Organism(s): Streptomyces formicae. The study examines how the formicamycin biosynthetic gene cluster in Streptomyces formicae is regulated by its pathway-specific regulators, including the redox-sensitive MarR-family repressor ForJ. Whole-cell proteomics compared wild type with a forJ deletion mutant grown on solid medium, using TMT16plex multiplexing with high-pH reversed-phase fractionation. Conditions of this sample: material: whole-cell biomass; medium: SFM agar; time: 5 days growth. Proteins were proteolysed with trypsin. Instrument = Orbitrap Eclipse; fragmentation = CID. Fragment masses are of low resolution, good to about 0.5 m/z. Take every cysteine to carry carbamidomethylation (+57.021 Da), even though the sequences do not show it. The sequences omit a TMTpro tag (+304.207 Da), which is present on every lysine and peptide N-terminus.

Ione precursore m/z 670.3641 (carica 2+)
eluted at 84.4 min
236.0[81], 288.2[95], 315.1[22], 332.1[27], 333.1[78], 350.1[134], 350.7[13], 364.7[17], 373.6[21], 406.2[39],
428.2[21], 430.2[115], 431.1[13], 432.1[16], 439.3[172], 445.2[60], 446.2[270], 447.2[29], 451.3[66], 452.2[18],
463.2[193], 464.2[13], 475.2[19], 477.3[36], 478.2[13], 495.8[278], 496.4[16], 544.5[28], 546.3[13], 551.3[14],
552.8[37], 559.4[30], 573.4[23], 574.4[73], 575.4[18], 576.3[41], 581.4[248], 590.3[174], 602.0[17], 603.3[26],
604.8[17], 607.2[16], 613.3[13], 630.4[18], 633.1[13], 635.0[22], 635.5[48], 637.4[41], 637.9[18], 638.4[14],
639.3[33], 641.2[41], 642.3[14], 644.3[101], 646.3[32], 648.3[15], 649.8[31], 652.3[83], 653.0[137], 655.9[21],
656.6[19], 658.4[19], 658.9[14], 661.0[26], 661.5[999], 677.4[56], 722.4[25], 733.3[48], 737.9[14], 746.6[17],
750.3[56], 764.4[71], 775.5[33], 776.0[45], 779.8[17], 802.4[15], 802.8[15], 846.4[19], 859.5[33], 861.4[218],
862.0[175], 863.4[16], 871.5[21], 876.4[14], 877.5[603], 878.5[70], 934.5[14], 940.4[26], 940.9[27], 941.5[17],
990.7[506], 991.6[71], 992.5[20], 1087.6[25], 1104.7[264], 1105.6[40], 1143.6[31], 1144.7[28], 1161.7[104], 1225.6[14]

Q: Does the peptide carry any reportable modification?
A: Modifications to report: none.

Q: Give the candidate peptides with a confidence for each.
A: TALSSILNGC
ID confidence: high
Runners-up: none close

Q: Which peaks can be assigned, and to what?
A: [(236.0, "y2+"), (332.1, "y3-H2O+"), (333.1, "y3-NH3+"), (350.1, "y3+"), (406.2, "b1+"), (445.2, "y4-H2O+"), (446.2, "y4-NH3+"), (447.2, "y4-NH3+ M+1"), (463.2, "y4+"), (464.2, "y4+ M+1"), (477.3, "b2+"), (478.2, "b2+ M+1"), (576.3, "y5+"), (590.3, "b3+"), (646.3, "y6-NH3+"), (661.5, "parent-H2O++"), (677.4, "b4+"), (733.3, "y7-NH3+"), (750.3, "y7+"), (764.4, "b5+"), (859.5, "b6-H2O+"), (877.5, "b6+"), (878.5, "b6+ M+1"), (990.7, "b7+"), (991.6, "b7+ M+1"), (1087.6, "b8-NH3+"), (1104.7, "b8+"), (1105.6, "b8+ M+1"), (1143.6, "b9-H2O+"), (1161.7, "b9+")]

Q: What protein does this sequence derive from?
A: Putative secreted protein (KY5_2415, A0A291Q7G2), residues 206 to 215.

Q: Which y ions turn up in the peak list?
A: y2, y3, y4, y5 and y7.